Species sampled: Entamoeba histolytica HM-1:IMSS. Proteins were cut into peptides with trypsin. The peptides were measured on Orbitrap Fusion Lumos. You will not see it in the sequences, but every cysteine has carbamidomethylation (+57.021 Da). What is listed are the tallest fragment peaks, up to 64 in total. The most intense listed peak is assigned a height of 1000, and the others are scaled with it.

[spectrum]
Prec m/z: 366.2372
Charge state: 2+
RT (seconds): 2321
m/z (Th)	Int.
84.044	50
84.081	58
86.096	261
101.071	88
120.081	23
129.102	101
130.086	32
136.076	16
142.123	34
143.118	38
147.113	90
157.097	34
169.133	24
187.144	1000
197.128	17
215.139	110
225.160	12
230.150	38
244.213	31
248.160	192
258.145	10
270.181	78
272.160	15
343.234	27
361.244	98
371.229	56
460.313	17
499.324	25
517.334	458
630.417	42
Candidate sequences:
* TIGVLTK 0.99
Mods: none; Calculated mass: 730.4589 Da; Mass error: +1.3 ppm; Explained intensity: 89%; Backbone bonds with an ion: 6 of 6; Measured neutral mass: 730.460 Da; Stretches of unproven order: none
Peak annotations: 147.113 = y1, 248.160 = y2, 361.244 = y3, 460.313 = y4, 517.334 = y5, 630.417 = y6, 215.139 = b2, 272.160 = b3, 371.229 = b4, 129.102 = y1-H2O, 130.086 = y1-NH3, 230.150 = y2-H2O, 343.234 = y3-H2O, 499.324 = y5-H2O, 197.128 = b2-H2O, 187.144 = a2, 157.097 = internal-GV, 270.181 = internal-IGV, 84.081 = Imm-K-NH3, 86.096 = Imm-L/I